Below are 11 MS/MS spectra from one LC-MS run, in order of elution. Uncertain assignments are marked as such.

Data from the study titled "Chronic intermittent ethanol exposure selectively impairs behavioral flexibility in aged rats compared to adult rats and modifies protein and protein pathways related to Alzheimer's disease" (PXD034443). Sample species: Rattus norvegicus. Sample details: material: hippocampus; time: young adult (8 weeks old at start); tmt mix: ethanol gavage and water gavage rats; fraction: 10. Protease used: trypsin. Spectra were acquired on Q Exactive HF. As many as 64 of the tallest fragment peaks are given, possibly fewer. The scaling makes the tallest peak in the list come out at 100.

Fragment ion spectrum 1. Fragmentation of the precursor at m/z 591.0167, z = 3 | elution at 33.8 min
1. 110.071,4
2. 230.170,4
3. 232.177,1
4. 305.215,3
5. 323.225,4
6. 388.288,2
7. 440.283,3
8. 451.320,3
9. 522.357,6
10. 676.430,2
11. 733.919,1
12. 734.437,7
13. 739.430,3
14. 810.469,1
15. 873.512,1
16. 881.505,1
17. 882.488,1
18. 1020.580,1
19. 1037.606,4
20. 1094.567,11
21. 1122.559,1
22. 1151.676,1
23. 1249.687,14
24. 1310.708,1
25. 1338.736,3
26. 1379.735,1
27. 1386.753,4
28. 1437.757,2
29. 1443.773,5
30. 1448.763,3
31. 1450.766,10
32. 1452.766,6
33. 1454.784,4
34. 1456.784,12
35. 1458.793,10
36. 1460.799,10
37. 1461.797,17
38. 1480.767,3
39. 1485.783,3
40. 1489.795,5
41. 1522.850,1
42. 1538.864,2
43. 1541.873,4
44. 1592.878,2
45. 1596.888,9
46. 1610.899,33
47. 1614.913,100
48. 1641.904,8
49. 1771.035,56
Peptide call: (+304.21)-SAIYAARPDAK(+304.21) 0.90
From protein: Alpha-adducin (Add1, Q63028)
Protein positions: 225-235
Peak assignments: 451.320 -> y1+ +K(+304.21) | 522.357 -> y2+ +A | 734.437 -> y4+ +PD | 739.430 -> b4+ | 810.469 -> b5+ +A | 881.505 -> b6+ +A | 1037.606 -> b7+ +R | 1249.687 -> b9+ +PD | 873.512 -> y5-NH3+ | 1020.580 -> b7-NH3+ | 1771.035 -> precursor+ | 305.215 -> whole tag

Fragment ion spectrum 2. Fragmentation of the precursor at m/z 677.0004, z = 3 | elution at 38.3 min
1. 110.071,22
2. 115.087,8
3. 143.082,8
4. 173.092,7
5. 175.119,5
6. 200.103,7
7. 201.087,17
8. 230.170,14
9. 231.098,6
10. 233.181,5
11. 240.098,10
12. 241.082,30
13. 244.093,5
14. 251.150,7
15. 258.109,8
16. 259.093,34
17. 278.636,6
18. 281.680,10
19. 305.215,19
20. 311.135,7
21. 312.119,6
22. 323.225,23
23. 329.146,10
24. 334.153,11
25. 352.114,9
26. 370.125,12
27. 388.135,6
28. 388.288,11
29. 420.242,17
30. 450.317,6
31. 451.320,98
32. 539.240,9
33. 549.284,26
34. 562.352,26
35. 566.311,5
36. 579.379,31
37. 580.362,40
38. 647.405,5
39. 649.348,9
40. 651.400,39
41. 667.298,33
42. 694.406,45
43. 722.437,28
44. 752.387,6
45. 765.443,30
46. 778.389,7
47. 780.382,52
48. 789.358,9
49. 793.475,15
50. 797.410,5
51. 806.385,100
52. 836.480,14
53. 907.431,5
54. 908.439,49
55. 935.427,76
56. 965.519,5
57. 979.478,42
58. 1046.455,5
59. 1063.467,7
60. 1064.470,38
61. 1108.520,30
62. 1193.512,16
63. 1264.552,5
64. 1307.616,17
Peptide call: (+304.21)-DEQEEEEAAN(+0.98)QK(+304.21) 0.95 or (+304.21)-DEQEEEEAANQ(+0.98)K(+304.21) 0.05
From protein: Voltage-dependent P/Q-type calcium channel subunit alpha-1A (Cacna1a, P54282)
Protein positions: 728-739
Peak assignments under the best match: 451.320 -> y1+ +K(+304.21) | 579.379 -> y2+ +Q | 694.406 -> y3+ +N(+0.98) | 765.443 -> y4+ +A | 836.480 -> y5+ +A | 965.519 -> y6+ +E | 420.242 -> b1+ +(+304.21)-D | 549.284 -> b2+ +E | 806.385 -> b4+ +QE | 935.427 -> b5+ +E | 1064.470 -> b6+ +E | 1193.512 -> b7+ +E | 1264.552 -> b8+ +A | 562.352 -> y2-NH3+ | 281.680 -> y2-NH3++ | 789.358 -> b4-NH3+ | 1046.455 -> b6-H2O+ | 649.348 -> a3+ | 778.389 -> a4+ | 907.431 -> a5+ | 115.087 -> internal-AA-CO | 143.082 -> internal-AA | 173.092 -> internal-EA-CO | 201.087 -> internal-EA | 231.098 -> internal-EE-CO | 240.098 -> internal-EQ-H2O | 241.082 -> internal-EE-H2O | 244.093 -> internal-N(+0.98)Q | 258.109 -> internal-EQ | 259.093 -> internal-EE | 370.125 -> internal-EEE-H2O | 388.135 -> internal-EEE | 305.215 -> whole tag

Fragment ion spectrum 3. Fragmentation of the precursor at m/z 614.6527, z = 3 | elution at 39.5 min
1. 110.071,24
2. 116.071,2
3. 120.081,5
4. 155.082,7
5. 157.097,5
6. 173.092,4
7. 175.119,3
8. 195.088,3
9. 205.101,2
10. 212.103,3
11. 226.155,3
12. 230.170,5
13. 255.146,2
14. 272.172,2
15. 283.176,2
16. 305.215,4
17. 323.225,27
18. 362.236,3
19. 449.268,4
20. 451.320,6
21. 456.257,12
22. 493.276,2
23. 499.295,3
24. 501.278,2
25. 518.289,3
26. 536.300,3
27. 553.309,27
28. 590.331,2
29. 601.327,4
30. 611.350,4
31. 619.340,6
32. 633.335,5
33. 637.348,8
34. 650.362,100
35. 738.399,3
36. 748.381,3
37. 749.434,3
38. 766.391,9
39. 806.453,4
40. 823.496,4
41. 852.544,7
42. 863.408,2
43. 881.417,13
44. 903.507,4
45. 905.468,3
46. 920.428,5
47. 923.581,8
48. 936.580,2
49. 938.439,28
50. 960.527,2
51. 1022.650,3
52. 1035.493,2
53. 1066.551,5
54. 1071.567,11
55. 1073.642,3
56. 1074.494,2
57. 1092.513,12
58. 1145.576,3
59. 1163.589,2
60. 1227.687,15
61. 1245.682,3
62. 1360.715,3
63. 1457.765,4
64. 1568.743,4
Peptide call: (+304.21)-GSSTEDGPGVPPPSPR isolated at M+1 0.99
From protein: SH3 and multiple ankyrin repeat domains protein 1 (Shank1, Q9WV48)
Protein positions: 1515-1530
Peak assignments: 175.119 -> y1+ +R | 272.172 -> y2+ +P | 456.257 -> y4+ +PS | 553.309 -> y5+ +P | 650.362 -> y6+ +P | 749.434 -> y7+ +V | 806.453 -> y8+ +G | 903.507 -> y9+ +P | 960.527 -> y10+ +G | 362.236 -> b1+ +(+304.21)-G | 449.268 -> b2+ +S | 536.300 -> b3+ +S | 637.348 -> b4+ +T | 766.391 -> b5+ +E | 881.417 -> b6+ +D | 938.439 -> b7+ +G | 1035.493 -> b8+ +P | 1092.513 -> b9+ +G | 255.146 -> y2-NH3+ | 633.335 -> y6-NH3+ | 518.289 -> b3-H2O+ | 619.340 -> b4-H2O+ | 748.381 -> b5-H2O+ | 863.408 -> b6-H2O+ | 920.428 -> b7-H2O+ | 1074.494 -> b9-H2O+ | 738.399 -> a5+ | 155.082 -> internal-GP | 157.097 -> internal-GV | 212.103 -> internal-GPG | 305.215 -> whole tag

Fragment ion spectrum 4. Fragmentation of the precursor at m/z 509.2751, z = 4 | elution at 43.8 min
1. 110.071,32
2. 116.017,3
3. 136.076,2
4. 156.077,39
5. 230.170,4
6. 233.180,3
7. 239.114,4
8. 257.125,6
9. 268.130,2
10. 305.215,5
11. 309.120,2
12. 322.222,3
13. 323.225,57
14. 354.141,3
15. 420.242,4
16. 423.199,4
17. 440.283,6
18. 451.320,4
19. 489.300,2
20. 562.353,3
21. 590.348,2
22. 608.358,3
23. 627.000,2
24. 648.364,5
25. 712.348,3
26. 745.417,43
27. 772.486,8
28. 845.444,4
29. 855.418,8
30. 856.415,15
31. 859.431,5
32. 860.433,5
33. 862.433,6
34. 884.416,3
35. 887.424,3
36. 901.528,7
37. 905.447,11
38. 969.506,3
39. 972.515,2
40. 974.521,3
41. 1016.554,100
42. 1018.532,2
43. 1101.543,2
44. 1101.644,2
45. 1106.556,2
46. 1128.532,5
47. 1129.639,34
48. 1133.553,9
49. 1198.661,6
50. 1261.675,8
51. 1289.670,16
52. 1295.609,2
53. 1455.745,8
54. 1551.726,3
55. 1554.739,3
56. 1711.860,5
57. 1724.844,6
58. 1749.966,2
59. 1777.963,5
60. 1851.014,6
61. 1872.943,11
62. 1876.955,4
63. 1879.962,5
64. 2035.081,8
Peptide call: not identified

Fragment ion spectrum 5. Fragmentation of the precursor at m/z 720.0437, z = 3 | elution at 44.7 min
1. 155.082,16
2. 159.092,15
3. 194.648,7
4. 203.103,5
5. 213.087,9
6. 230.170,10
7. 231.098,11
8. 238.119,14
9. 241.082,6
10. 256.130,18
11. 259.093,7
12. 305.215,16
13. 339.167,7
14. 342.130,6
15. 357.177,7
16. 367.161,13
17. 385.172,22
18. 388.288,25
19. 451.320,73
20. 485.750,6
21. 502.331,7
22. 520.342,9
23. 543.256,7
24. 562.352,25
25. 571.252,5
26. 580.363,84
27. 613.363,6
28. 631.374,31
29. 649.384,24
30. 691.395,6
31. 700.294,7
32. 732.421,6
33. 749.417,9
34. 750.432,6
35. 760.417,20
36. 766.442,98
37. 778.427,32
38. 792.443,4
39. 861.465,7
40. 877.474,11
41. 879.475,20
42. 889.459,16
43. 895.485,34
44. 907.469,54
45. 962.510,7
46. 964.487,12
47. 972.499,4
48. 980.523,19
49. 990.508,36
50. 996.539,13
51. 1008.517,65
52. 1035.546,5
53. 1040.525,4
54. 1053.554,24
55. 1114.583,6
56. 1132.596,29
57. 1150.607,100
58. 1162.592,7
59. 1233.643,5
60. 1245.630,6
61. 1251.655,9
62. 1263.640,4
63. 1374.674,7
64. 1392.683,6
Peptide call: ESK(+304.21)EETPGTEWEK(+304.21) 0.99
From protein: Clathrin light chain B (Cltb, P08082)
Protein positions: 182-194
Peak assignments: 451.320 -> y1+ +K(+304.21) | 580.363 -> y2+ +E | 766.442 -> y3+ +W | 895.485 -> y4+ +E | 996.539 -> y5+ +T | 1053.554 -> y6+ +G | 1150.607 -> y7+ +P | 1251.655 -> y8+ +T | 649.384 -> b3+ +ESK(+304.21) | 778.427 -> b4+ +E | 907.469 -> b5+ +E | 1008.517 -> b6+ +T | 1162.592 -> b8+ +PG | 1263.640 -> b9+ +T | 1392.683 -> b10+ +E | 562.352 -> y2-H2O+ | 749.417 -> y3-NH3+ | 877.474 -> y4-H2O+ | 1035.546 -> y6-H2O+ | 1132.596 -> y7-H2O+ | 1233.643 -> y8-H2O+ | 631.374 -> b3-H2O+ | 760.417 -> b4-H2O+ | 889.459 -> b5-H2O+ | 990.508 -> b6-H2O+ | 1245.630 -> b9-H2O+ | 1374.674 -> b10-H2O+ | 750.432 -> a4+ | 879.475 -> a5+ | 980.523 -> a6+ | 155.082 -> internal-PG | 203.103 -> internal-ET-CO | 213.087 -> internal-ET-H2O | 231.098 -> internal-ET | 238.119 -> internal-TPG-H2O | 241.082 -> internal-EE-H2O | 256.130 -> internal-TPG | 259.093 -> internal-EE | 357.177 -> internal-TPGT | 385.172 -> internal-ETPG | 502.331 -> internal-SK(+304.21)-H2O | 520.342 -> internal-SK(+304.21) | 571.252 -> internal-PGTEW | 691.395 -> internal-K(+304.21)EE | 700.294 -> internal-PGTEWE | 792.443 -> internal-K(+304.21)EET | 159.092 -> W immonium | 305.215 -> whole tag

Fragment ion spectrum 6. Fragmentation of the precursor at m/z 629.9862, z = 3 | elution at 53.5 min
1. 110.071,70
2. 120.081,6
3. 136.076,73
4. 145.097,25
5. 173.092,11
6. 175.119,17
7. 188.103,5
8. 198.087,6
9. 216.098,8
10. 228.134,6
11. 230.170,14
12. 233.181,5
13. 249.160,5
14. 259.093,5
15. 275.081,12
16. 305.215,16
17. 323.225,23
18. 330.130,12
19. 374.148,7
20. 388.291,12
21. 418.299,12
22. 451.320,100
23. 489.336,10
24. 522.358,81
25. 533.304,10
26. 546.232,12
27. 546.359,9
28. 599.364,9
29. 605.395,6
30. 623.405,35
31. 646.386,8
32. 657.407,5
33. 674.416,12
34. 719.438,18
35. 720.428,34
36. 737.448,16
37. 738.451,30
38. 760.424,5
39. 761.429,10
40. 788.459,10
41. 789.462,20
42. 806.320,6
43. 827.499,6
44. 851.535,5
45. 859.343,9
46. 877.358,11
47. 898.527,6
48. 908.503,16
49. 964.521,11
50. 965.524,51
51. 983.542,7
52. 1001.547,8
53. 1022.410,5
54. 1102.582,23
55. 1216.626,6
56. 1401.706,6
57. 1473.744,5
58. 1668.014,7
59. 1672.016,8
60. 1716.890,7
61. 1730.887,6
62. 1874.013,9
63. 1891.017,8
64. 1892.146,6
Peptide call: TAC(+57.02)NVEEAYINTAK(+304.21) 0.90
Peak assignments: 451.320 -> y1+ +K(+304.21) | 522.358 -> y2+ +A | 623.405 -> y3+ +T | 737.448 -> y4+ +N | 173.092 -> b2+ +TA | 546.232 -> b5+ +C(+57.02)NV | 605.395 -> y3-H2O+ | 719.438 -> y4-H2O+ | 720.428 -> y4-NH3+ | 145.097 -> a2+ | 188.103 -> internal-NT-CO | 198.087 -> internal-NT-H2O | 216.098 -> internal-NT | 228.134 -> internal-IN | 259.093 -> internal-EE | 275.081 -> internal-C(+57.02)N | 330.130 -> internal-EEA | 374.148 -> internal-C(+57.02)NV | 136.076 -> Y immonium | 305.215 -> whole tag

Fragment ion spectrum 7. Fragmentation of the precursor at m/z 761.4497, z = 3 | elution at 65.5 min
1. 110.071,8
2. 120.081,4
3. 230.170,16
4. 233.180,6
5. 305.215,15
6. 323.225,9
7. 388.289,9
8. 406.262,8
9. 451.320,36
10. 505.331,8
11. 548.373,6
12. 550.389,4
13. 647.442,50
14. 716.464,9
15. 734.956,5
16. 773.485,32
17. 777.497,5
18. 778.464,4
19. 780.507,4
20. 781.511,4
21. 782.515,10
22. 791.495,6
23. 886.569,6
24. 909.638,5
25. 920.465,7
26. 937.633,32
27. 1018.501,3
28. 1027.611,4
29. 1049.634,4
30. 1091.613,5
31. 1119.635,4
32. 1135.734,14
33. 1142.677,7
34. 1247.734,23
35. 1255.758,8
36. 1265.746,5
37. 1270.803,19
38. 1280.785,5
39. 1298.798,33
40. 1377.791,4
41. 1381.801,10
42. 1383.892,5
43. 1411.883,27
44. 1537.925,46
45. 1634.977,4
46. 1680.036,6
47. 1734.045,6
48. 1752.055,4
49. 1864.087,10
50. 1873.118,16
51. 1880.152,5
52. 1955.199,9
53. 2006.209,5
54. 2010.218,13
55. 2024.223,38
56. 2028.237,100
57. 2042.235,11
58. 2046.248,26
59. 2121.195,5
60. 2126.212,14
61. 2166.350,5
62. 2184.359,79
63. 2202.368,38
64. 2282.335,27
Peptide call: (+304.21)-TVK(+304.21)PTYIGS(+79.97)PVK(+304.21) 0.99
From protein: MAP7 domain-containing protein 2 (Map7d2, D4A4L4)
Protein positions: 333-344
Peak assignments: 451.320 -> y1+ +K(+304.21) | 550.389 -> y2+ +V | 647.442 -> y3+ +P | 406.262 -> b1+ +(+304.21)-T | 505.331 -> b2+ +V | 937.633 -> b3+ +K(+304.21) | 1135.734 -> b5+ +PT | 1298.798 -> b6+ +Y | 1411.883 -> b7+ +I | 734.956 -> b8++ +G | 716.464 -> y4-H3PO4+ | 773.485 -> y5-H3PO4+ | 886.569 -> y6-H3PO4+ | 1049.634 -> y7-H3PO4+ | 1247.734 -> y9-H3PO4+ | 1680.036 -> y10-H3PO4+ | 1280.785 -> b6-H2O+ | 1537.925 -> b9-H3PO4+ | 1634.977 -> b10-H3PO4+ | 1734.045 -> b11-H3PO4+ | 909.638 -> a3+ | 1270.803 -> a6+ | 1383.892 -> a7+ | 2282.335 -> precursor+ | 305.215 -> whole tag

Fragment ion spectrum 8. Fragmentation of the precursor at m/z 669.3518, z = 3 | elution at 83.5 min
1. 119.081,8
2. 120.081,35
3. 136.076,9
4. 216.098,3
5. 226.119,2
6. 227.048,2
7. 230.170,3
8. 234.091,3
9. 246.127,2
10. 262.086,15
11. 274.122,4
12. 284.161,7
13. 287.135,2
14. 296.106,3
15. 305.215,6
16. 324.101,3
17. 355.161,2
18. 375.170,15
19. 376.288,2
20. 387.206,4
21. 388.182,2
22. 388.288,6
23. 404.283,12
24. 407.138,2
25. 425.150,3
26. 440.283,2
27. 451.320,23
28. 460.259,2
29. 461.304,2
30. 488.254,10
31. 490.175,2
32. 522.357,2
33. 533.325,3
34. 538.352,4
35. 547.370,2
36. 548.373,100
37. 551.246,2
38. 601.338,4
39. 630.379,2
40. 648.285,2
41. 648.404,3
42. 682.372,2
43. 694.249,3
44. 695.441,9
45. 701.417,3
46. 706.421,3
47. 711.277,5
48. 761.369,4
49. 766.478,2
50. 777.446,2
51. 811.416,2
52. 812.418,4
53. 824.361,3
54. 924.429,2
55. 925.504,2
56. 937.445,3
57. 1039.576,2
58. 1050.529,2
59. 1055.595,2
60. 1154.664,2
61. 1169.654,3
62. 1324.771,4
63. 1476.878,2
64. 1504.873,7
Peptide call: TC(+57.02)LLIC(+57.02)YTTNAFPK(+304.21) 0.99
From protein: Rho-related GTP-binding protein RhoG (Rhog, Q32PX6)
Protein positions: 17-30
Peak assignments: 451.320 -> y1+ +K(+304.21) | 548.373 -> y2+ +P | 695.441 -> y3+ +F | 766.478 -> y4+ +A | 262.086 -> b2+ +TC(+57.02) | 375.170 -> b3+ +L | 488.254 -> b4+ +L | 601.338 -> b5+ +I | 761.369 -> b6+ +C(+57.02) | 924.429 -> b7+ +Y | 234.091 -> a2+ | 460.259 -> a4+ | 216.098 -> internal-TN | 246.127 -> internal-C(+57.02)L-CO | 274.122 -> internal-C(+57.02)L | 287.135 -> internal-TNA | 296.106 -> internal-C(+57.02)Y-CO | 324.101 -> internal-C(+57.02)Y | 387.206 -> internal-C(+57.02)LL | 388.182 -> internal-TTNA | 407.138 -> internal-C(+57.02)YT-H2O | 425.150 -> internal-C(+57.02)YT | 120.081 -> F immonium | 136.076 -> Y immonium | 305.215 -> whole tag

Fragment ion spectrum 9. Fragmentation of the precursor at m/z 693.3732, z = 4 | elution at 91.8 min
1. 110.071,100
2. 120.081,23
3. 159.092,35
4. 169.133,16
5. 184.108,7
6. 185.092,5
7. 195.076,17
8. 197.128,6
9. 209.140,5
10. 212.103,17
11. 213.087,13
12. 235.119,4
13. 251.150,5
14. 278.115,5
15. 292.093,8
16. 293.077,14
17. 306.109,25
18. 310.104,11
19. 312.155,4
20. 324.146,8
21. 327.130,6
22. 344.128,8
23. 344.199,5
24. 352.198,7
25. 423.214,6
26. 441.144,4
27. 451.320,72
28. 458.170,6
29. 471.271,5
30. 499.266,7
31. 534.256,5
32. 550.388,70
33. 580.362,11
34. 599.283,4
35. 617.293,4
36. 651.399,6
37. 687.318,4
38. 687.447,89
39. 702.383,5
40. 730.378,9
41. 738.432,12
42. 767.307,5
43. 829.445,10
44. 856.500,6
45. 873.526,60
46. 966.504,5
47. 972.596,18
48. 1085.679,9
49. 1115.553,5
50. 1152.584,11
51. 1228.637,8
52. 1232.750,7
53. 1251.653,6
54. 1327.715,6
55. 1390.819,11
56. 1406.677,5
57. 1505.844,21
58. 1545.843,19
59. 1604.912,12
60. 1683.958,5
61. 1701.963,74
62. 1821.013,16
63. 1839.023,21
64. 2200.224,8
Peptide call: NPDMLFTIHPVDGTFLVWHVK(+304.21) 0.99
Peak assignments: 451.320 -> y1+ +K(+304.21) | 550.388 -> y2+ +V | 687.447 -> y3+ +H | 873.526 -> y4+ +W | 972.596 -> y5+ +V | 1085.679 -> y6+ +L | 1232.750 -> y7+ +F | 1390.819 -> y9+ +GT | 1505.844 -> y10+ +D | 1604.912 -> y11+ +V | 1701.963 -> y12+ +P | 1839.023 -> y13+ +H | 2200.224 -> y16+ +FTI | 212.103 -> b2+ +NP | 327.130 -> b3+ +D | 458.170 -> b4+ +M | 856.500 -> y4-NH3+ | 1683.958 -> y12-H2O+ | 1821.013 -> y13-H2O+ | 195.076 -> b2-NH3+ | 310.104 -> b3-NH3+ | 441.144 -> b4-NH3+ | 184.108 -> a2+ | 169.133 -> internal-PV-CO | 185.092 -> internal-PD-CO | 197.128 -> internal-PV | 213.087 -> internal-PD | 235.119 -> internal-HP | 251.150 -> internal-IH | 312.155 -> internal-PVD | 324.146 -> internal-WH | 344.128 -> internal-PDM | 352.198 -> internal-TIH | 423.214 -> internal-VWH | 499.266 -> internal-FTIH | 617.293 -> internal-PVDGTF | 110.071 -> H immonium | 120.081 -> F immonium | 159.092 -> W immonium

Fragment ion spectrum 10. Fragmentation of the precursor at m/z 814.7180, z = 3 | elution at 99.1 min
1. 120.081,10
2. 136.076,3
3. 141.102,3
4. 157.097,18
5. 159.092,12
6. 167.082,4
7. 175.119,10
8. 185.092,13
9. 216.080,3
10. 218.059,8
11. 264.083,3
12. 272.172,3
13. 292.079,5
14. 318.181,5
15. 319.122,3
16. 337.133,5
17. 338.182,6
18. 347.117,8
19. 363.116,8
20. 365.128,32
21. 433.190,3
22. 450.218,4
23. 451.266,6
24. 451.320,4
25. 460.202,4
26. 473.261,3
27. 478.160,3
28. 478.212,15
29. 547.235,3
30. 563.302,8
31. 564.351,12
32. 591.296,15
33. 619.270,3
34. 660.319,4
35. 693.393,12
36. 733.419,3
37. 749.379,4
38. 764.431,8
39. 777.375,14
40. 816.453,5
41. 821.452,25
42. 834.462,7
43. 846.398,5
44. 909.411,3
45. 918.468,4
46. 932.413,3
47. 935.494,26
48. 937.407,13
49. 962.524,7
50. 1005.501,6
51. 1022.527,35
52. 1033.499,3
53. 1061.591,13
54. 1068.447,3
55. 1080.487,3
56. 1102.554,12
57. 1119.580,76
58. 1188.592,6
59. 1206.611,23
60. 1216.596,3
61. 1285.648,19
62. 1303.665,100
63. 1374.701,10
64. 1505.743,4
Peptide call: C(+57.02)GFLLWC(+57.02)MAPSPSNGAELLYR 0.99
Peak assignments: 175.119 -> y1+ +R | 338.182 -> y2+ +Y | 451.266 -> y3+ +L | 564.351 -> y4+ +L | 693.393 -> y5+ +E | 764.431 -> y6+ +A | 821.452 -> y7+ +G | 935.494 -> y8+ +N | 1022.527 -> y9+ +S | 1119.580 -> y10+ +P | 1206.611 -> y11+ +S | 1303.665 -> y12+ +P | 1374.701 -> y13+ +A | 1505.743 -> y14+ +M | 218.059 -> b2+ +C(+57.02)G | 365.128 -> b3+ +F | 478.212 -> b4+ +L | 591.296 -> b5+ +L | 777.375 -> b6+ +W | 937.407 -> b7+ +C(+57.02) | 1068.447 -> b8+ +M | 918.468 -> y8-NH3+ | 1005.501 -> y9-NH3+ | 1102.554 -> y10-NH3+ | 1188.592 -> y11-H2O+ | 1285.648 -> y12-H2O+ | 347.117 -> b3-H2O+ | 460.202 -> b4-H2O+ | 337.133 -> a3+ | 450.218 -> a4+ | 563.302 -> a5+ | 749.379 -> a6+ | 909.411 -> a7+ | 157.097 -> internal-PS-CO | 167.082 -> internal-PS-H2O | 185.092 -> internal-PS | 264.083 -> internal-C(+57.02)M-CO | 292.079 -> internal-C(+57.02)M | 318.181 -> internal-GFL | 363.116 -> internal-C(+57.02)MA | 478.160 -> internal-WC(+57.02)M | 120.081 -> F immonium | 136.076 -> Y immonium | 159.092 -> W immonium

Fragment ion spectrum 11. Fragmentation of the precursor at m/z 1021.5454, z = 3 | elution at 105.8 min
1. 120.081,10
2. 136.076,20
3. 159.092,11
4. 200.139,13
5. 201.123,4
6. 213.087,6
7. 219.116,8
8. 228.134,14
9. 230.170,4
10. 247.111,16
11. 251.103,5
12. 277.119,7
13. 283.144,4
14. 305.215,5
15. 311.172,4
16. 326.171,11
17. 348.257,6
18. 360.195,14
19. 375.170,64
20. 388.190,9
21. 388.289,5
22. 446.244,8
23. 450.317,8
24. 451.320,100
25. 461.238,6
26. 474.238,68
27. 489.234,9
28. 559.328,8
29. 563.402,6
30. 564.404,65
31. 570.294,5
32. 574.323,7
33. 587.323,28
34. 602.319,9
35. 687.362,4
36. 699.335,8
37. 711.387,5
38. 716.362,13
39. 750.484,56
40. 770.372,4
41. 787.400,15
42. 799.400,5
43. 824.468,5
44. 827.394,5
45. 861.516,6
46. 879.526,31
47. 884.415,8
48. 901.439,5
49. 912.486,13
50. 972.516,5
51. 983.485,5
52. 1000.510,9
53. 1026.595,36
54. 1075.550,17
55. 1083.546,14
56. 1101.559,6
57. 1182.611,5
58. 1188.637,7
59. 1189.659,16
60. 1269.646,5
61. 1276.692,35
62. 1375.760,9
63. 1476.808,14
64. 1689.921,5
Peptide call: NIM(+15.99)VIPDLYLNAGGVTVSYFEWLK(+304.21) 0.99
From protein: Glutamate dehydrogenase 1, mitochondrial (Glud1, P10860)
Protein positions: 421-444
Peak assignments: 451.320 -> y1+ +K(+304.21) | 564.404 -> y2+ +L | 750.484 -> y3+ +W | 879.526 -> y4+ +E | 1026.595 -> y5+ +F | 1189.659 -> y6+ +Y | 1276.692 -> y7+ +S | 1375.760 -> y8+ +V | 1476.808 -> y9+ +T | 1689.921 -> y12+ +GGV | 228.134 -> b2+ +NI | 375.170 -> b3+ +M(+15.99) | 474.238 -> b4+ +V | 587.323 -> b5+ +I | 799.400 -> b7+ +PD | 912.486 -> b8+ +L | 1075.550 -> b9+ +Y | 1188.637 -> b10+ +L | 861.516 -> y4-H2O+ | 311.172 -> b3-CH4SO+ | 570.294 -> b5-NH3+ | 200.139 -> a2+ | 446.244 -> a4+ | 559.328 -> a5+ | 201.123 -> internal-VT | 213.087 -> internal-PD | 219.116 -> internal-M(+15.99)V-CO | 247.111 -> internal-M(+15.99)V | 251.103 -> internal-SY | 277.119 -> internal-FE | 326.171 -> internal-IPD | 360.195 -> internal-IM(+15.99)V | 489.234 -> internal-PDLY | 602.319 -> internal-PDLYL | 716.362 -> internal-PDLYLN | 120.081 -> F immonium | 136.076 -> Y immonium | 159.092 -> W immonium | 305.215 -> whole tag